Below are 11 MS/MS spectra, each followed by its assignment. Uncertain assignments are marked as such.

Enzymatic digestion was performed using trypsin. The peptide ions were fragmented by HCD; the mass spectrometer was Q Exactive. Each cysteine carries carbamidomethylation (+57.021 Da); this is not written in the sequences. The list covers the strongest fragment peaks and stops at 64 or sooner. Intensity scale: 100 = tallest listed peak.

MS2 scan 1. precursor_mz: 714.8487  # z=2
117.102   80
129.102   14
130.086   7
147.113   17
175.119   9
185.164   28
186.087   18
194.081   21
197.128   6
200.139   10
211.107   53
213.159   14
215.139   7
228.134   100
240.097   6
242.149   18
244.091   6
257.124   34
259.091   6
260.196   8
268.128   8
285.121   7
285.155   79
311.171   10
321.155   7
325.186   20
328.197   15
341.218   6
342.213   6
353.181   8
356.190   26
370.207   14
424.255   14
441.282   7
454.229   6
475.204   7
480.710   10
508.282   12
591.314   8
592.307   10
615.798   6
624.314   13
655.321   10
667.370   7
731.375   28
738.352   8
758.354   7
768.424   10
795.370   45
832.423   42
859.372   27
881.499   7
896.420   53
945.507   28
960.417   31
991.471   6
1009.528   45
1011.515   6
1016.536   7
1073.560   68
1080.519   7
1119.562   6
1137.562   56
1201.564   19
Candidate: VQGALTGM[Dioxidation]MM[Oxidation]TLK
Probability: 40%
Other candidates: VQGALTGMM[Dioxidation]M[Oxidation]TLK (prob. 40%); VQGALTGM[Dioxidation]M[Oxidation]MTLK (prob. 5%)
Assignments (first sequence): 129.102 (y1-H2O), 130.086 (y1-NH3), 147.113 (y1), 200.139 (a2), 211.107 (b2-NH3), 228.134 (b2), 242.149 (internal-GAL), 257.124 (internal-QGA), 260.196 (y2), 268.128 (b3-NH3), 285.155 (b3), 328.197 (a4), 356.190 (b4), 370.207 (internal-QGAL), 480.710 (y8(2+)), 508.282 (y4), 738.352 (y6-CH4SO), 795.370 (y7-CH4SO), 859.372 (y7), 896.420 (y8-CH4SO), 960.417 (y8), 1137.562 (y11-CH4SO), 1201.564 (y11)

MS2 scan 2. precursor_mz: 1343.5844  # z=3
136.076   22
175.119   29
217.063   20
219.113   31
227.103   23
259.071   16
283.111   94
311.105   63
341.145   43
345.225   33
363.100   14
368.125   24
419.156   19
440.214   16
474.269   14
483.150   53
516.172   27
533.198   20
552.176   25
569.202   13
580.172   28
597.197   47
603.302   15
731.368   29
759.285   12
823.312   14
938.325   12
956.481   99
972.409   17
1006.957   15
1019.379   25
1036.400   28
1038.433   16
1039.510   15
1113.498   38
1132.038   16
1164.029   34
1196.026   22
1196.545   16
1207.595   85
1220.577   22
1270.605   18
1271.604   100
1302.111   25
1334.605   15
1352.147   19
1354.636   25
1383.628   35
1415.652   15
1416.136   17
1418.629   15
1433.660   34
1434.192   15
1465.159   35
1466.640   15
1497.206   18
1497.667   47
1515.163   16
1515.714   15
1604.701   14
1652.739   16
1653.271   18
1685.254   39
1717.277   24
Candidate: M[Oxidation]YGDNPENVYYYLTTLNENYHMPAM[Dioxidation]PQGAEEGIR
Probability: 20%
Other candidates: M[Oxidation]YGDNPENVYYYLTTLNENYHM[Dioxidation]PAMPQGAEEGIR (prob. 15%); anything else (prob. 65%)
Assignments (first sequence): 136.076 (imm. Y), 175.119 (y1), 283.111 (a2), 311.105 (b2), 341.145 (internal-NPE), 345.225 (y3), 368.125 (b3), 419.156 (b4-CH4SO), 440.214 (internal-YYL), 474.269 (y4), 483.150 (b4), 533.198 (b5-CH4SO), 569.202 (a5), 580.172 (b5-NH3), 597.197 (b5), 603.302 (y5), 731.368 (y7), 956.481 (y9), 972.409 (y17-H2O(2+)), 1019.379 (b9-NH3), 1036.400 (b9), 1038.433 (y18(2+)), 1196.026 (y21(2+)), 1415.652 (y24(2+)), 1418.629 (y13)

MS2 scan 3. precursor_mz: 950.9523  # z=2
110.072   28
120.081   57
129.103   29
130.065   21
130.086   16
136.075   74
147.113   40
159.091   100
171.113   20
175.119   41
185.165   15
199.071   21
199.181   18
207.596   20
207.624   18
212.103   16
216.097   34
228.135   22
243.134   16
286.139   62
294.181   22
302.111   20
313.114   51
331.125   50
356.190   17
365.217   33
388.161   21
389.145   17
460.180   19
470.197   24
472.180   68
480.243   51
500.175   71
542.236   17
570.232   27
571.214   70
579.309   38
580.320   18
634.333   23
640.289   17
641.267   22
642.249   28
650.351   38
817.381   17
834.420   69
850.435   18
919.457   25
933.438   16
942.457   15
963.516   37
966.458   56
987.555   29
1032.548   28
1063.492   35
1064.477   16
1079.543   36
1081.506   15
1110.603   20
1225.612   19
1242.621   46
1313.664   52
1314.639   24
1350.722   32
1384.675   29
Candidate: QSDWAAYLNW[Oxidation]AVDAFK
Probability: 75%
Other candidates: anything else (prob. 25%)
Assignments: 120.081 (imm. F), 129.103 (y1-H2O), 130.086 (y1-NH3), 136.075 (imm. Y), 147.113 (y1), 159.091 (imm. W), 171.113 (internal-AV), 199.071 (b2-NH3), 216.097 (b2), 228.135 (internal-LN), 286.139 (internal-AVD), 294.181 (y2), 302.111 (internal-DW), 313.114 (b3-H2O), 331.125 (b3), 365.217 (y3), 388.161 (internal-NW[Oxidation]A), 389.145 (internal-SDW), 460.180 (internal-SDWA), 480.243 (y4), 500.175 (b4-NH3), 570.232 (b5-H2O), 571.214 (b5-NH3), 579.309 (y5), 641.267 (b6-H2O), 642.249 (b6-NH3), 650.351 (y6), 834.420 (y7-H2O), 966.458 (y8), 1079.543 (y9), 1242.621 (y10), 1313.664 (y11), 1384.675 (y12)

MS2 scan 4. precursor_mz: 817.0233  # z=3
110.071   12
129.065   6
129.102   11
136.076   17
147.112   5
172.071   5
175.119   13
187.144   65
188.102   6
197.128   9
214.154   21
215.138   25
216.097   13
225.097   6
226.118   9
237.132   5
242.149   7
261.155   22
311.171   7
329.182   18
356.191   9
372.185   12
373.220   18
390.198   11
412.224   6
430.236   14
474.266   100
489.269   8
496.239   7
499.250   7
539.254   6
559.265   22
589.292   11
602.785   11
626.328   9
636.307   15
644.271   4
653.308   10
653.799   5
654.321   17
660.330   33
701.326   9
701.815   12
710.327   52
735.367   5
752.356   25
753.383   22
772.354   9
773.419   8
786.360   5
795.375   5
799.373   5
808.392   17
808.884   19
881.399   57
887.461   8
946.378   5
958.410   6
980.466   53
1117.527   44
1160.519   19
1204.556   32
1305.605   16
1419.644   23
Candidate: QISTTN[Deamidated]SSGDYEMM[Oxidation]NIGNVENK
Probability: 75%
Other candidates: QISTTNSSGDYEMM[Oxidation]NIGNVENK selected as M+1 (prob. 5%); QISTTNSSGDYEM[Oxidation]MNIGNVENK selected as M+1 (prob. 5%); anything else (prob. 15%)
Assignments (first sequence): 129.102 (y1-H2O), 136.076 (imm. Y), 147.112 (y1), 214.154 (a2), 242.149 (b2), 261.155 (y2), 311.171 (b3-H2O), 329.182 (b3), 372.185 (y3-H2O), 390.198 (y3), 412.224 (b4-H2O), 430.236 (b4), 489.269 (y4), 660.330 (y6), 773.419 (y7), 887.461 (y8)

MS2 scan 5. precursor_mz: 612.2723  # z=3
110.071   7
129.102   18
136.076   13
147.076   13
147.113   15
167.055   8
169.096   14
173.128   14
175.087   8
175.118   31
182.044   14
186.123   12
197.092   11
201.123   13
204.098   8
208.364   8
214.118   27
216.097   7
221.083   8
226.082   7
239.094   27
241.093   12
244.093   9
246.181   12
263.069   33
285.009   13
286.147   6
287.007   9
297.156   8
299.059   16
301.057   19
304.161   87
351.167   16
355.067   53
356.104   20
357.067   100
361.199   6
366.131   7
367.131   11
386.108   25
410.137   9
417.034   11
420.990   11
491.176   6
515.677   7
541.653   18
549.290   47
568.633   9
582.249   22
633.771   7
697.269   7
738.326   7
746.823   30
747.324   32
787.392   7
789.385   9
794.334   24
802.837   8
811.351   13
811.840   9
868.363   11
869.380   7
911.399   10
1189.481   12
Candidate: VNEPERNW[Oxidation]PDYDER
Probability: 70%
Other candidates: anything else (prob. 30%)
Assignments: 136.076 (imm. Y), 175.118 (y1), 186.123 (a2), 197.092 (b2-NH3), 214.118 (b2), 286.147 (y2-H2O), 304.161 (y2), 491.176 (internal-PDYD), 582.249 (y4), 633.771 (y9(2+)), 697.269 (y5), 746.823 (y11(2+)), 747.324 (y11(2+)+i), 794.334 (y6), 802.837 (y12-NH3(2+)), 811.351 (y12(2+)), 868.363 (y13(2+))

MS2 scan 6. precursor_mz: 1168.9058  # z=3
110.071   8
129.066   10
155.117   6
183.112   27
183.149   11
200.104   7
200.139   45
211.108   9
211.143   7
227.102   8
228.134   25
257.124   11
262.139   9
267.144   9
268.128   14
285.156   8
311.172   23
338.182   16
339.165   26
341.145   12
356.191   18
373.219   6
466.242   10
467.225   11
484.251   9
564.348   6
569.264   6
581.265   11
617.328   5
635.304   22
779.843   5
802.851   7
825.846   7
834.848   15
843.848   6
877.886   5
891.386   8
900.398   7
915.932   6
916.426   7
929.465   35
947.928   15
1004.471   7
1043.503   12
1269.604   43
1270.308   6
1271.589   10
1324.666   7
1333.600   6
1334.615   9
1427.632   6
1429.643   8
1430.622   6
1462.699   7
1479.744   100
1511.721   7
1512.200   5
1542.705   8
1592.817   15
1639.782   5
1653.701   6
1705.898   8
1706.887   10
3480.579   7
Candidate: QVGAQNGSDTEM[Oxidation]N[Deamidated]ISHILIPLPENPSQQQVDK
Probability: 70%
Other candidates: QVGAQN[Deamidated]GSDTEM[Oxidation]NISHILIPLPENPSQQQVDK (prob. 10%); anything else (prob. 20%)
Assignments (first sequence): 110.071 (imm. H), 129.066 (internal-GA), 183.149 (internal-IP-CO), 200.104 (internal-AQ), 200.139 (a2), 211.108 (b2-NH3), 211.143 (internal-IP), 227.102 (internal-PE), 228.134 (b2), 257.124 (internal-QQ), 262.139 (y2), 267.144 (b3-H2O), 268.128 (b3-NH3), 285.156 (b3), 338.182 (b4-H2O), 339.165 (b4-NH3), 341.145 (internal-PEN), 356.191 (b4), 466.242 (b5-H2O), 467.225 (b5-NH3), 484.251 (b5), 569.264 (internal-PSQQQ), 581.265 (b6-NH3), 617.328 (y5), 635.304 (y11(2+)), 834.848 (b16-H2O(2+)), 843.848 (b16(2+)), 891.386 (b17-H2O(2+)), 900.398 (b17(2+)), 929.465 (y8), 947.928 (b18-H2O(2+)), 1004.471 (b19-H2O(2+)), 1043.503 (y9), 1269.604 (y11), 1324.666 (y23(2+)), 1462.699 (y13-NH3), 1479.744 (y13), 1592.817 (y14), 1705.898 (y15), 1706.887 (y15+i)

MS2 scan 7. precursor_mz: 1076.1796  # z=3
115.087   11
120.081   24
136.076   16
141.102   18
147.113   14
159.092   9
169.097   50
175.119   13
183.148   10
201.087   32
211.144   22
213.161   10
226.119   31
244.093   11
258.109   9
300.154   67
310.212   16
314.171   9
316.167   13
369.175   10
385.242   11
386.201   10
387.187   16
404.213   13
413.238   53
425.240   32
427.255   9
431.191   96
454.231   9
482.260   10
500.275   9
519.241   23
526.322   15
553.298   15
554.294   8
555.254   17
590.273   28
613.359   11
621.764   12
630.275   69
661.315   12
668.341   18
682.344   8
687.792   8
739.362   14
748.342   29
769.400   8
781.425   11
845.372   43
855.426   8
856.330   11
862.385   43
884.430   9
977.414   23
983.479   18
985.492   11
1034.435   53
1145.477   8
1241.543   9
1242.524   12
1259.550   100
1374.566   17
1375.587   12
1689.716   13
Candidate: AEVLISWGEPLVDGAPAFDPQGN[Deamidated]NSAADQEK
Probability: 95%
Error: +2.1 ppm; Explained intensity: 84%; Order taken from the database: A1-E2, W7-E9, P10-A15, P16-F18, P20-Q21, Q29-E30
Assignments: 120.081 (imm. F), 141.102 (internal-AP-CO), 147.113 (y1), 159.092 (imm. W), 169.097 (internal-AP), 183.148 (internal-PL-CO), 201.087 (b2), 211.144 (internal-PL), 213.161 (internal-VL), 226.119 (internal-PQ), 244.093 (internal-DQ), 258.109 (internal-QE), 300.154 (b3), 310.212 (internal-PLV), 316.167 (internal-PAF), 385.242 (a4), 386.201 (y3-H2O), 387.187 (y3-NH3), 404.213 (y3), 413.238 (b4), 425.240 (internal-PLVD), 431.191 (internal-PAFD), 482.260 (internal-PLVDG), 519.241 (y4), 526.322 (b5), 553.298 (internal-PLVDGA), 590.273 (y5), 613.359 (b6), 621.764 (y12-NH3(2+)), 630.275 (y12(2+)), 661.315 (y6), 687.792 (y13(2+)), 748.342 (y7), 781.425 (b7-H2O), 845.372 (y16(2+)), 862.385 (y8), 977.414 (y9), 985.492 (b9), 1034.435 (y10), 1145.477 (y11-NH3), 1241.543 (y12-H2O), 1242.524 (y12-NH3), 1259.550 (y12), 1374.566 (y13), 1689.716 (y16)

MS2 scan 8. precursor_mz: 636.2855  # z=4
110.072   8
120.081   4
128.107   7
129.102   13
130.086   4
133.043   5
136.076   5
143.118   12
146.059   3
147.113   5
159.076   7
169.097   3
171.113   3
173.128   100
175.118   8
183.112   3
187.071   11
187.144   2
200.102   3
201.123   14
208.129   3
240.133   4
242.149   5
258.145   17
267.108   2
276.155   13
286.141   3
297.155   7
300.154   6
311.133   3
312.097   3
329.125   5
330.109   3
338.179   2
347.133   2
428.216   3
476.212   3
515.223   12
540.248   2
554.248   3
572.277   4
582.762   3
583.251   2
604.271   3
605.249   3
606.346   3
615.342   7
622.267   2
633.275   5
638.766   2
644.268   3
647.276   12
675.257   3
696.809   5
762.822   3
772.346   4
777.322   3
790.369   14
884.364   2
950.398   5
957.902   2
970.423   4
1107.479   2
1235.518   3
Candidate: TVDALQFHEEHGEVCPAQW[Dioxidation]EK
Probability: 40%
Other candidates: anything else (prob. 60%)
Assignments: 110.072 (imm. H), 120.081 (imm. F), 129.102 (y1-H2O), 130.086 (y1-NH3), 133.043 (imm. C(cam)), 147.113 (y1), 159.076 (internal-DA-CO), 169.097 (internal-PA), 173.128 (a2), 183.112 (b2-H2O), 187.071 (internal-DA), 200.102 (internal-AQ), 201.123 (b2), 242.149 (internal-LQ), 258.145 (y2-H2O), 267.108 (internal-HE), 276.155 (y2), 286.141 (internal-VDA), 297.155 (internal-PAQ), 300.154 (internal-DAL), 329.125 (internal-CPA), 347.133 (internal-QW[Dioxidation]), 476.212 (y3-H2O), 515.223 (internal-PAQW[Dioxidation]), 604.271 (y4-H2O), 605.249 (y4-NH3), 644.268 (internal-PAQW[Dioxidation]E), 772.346 (y6-H2O), 790.369 (y6), 884.364 (y14(2+)), 950.398 (y7), 957.902 (y15(2+)), 1235.518 (y10)

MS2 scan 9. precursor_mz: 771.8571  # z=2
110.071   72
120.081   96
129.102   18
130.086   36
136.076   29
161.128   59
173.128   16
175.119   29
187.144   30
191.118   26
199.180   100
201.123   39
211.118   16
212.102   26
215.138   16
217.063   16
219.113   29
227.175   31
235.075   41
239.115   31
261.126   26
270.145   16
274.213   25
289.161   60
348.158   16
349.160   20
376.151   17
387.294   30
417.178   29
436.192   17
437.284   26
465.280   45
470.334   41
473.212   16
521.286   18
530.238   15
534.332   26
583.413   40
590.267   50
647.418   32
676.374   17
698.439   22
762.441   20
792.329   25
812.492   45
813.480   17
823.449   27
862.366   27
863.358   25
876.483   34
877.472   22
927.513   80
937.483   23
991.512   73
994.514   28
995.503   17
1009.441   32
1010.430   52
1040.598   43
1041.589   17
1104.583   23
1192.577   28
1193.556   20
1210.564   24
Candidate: FANSLFASN[Deamidated]WDNR
Probability: 98%
Error: +6.3 ppm; Explained intensity: 20%; Order taken from the database: F1-A2, S4-L5, S8-N9, W10-D11
Assignments: 120.081 (imm. F), 175.119 (y1), 191.118 (a2), 219.113 (b2), 289.161 (y2), 590.267 (y4), 792.329 (y6), 863.358 (y7), 1010.430 (y8), 1210.564 (y10)

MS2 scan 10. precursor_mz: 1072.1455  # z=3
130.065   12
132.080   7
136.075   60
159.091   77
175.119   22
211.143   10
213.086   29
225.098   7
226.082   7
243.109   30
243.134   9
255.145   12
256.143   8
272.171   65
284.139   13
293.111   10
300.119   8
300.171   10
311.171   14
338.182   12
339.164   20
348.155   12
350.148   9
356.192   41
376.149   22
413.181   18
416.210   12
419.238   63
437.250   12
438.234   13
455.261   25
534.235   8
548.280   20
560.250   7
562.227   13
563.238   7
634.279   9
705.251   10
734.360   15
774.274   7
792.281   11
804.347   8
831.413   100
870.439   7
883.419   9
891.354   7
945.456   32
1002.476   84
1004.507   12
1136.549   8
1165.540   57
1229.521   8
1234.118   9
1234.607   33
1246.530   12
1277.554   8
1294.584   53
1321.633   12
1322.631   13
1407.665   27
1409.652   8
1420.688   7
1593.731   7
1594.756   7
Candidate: QNIVN[Deamidated]GQQM[Oxidation]ESPDYWLEYGNPWEFPR
Probability: 85%
Other candidates: anything else (prob. 15%)
Error: +0.3 ppm; Explained intensity: 81%; Order taken from the database: Q1-N2, N5-Q8, M9-S11, P12-Y14
Assignments: 136.075 (imm. Y), 159.091 (imm. W), 175.119 (y1), 213.086 (internal-PD), 225.098 (b2-H2O), 226.082 (b2-NH3), 243.109 (b2), 243.134 (internal-LE), 255.145 (y2-NH3), 256.143 (internal-PW-CO), 272.171 (y2), 284.139 (internal-PW), 293.111 (internal-EY), 300.119 (internal-SPD), 300.171 (internal-WL), 338.182 (b3-H2O), 339.164 (b3-NH3), 350.148 (internal-YW), 356.192 (b3), 376.149 (internal-PDY), 413.181 (internal-PWE), 416.210 (y6(2+)), 419.238 (y3), 437.250 (b4-H2O), 438.234 (b4-NH3), 455.261 (b4), 548.280 (y4), 560.250 (internal-PWEF), 562.227 (internal-PDYW), 734.360 (y5), 831.413 (y6), 883.419 (b8), 945.456 (y7), 1002.476 (y8), 1165.540 (y9), 1246.530 (b11), 1277.554 (y10-NH3), 1294.584 (y10), 1407.665 (y11), 1593.731 (y12)

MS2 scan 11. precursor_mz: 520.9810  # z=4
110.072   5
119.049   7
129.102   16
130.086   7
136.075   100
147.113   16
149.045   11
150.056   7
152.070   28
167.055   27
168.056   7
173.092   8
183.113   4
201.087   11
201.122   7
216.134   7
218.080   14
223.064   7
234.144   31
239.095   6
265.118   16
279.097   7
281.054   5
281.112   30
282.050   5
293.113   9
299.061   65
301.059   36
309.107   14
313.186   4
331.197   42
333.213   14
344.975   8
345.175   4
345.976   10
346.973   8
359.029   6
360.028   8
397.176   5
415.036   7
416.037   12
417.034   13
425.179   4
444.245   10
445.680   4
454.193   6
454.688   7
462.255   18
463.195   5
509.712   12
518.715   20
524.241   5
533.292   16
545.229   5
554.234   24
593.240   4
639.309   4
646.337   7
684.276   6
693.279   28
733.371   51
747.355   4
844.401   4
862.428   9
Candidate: AESHVCHSQAYDYAEVSK
Probability: 99%
Error: -0.3 ppm; Explained intensity: 41%; Order taken from the database: A1-E2, S3-H4, H7-S8, Y11-D12
Assignments: 110.072 (imm. H), 129.102 (y1-H2O), 130.086 (y1-NH3), 136.075 (imm. Y), 147.113 (y1), 173.092 (a2), 201.087 (b2), 216.134 (y2-H2O), 234.144 (y2), 333.213 (y3), 425.179 (b4), 444.245 (y4-H2O), 445.680 (b8-H2O(2+)), 454.688 (b8(2+)), 462.255 (y4), 509.712 (b9-H2O(2+)), 518.715 (b9(2+)), 524.241 (b5), 533.292 (y5), 545.229 (b10-H2O(2+)), 554.234 (b10(2+)), 684.276 (b6), 693.279 (b12(2+))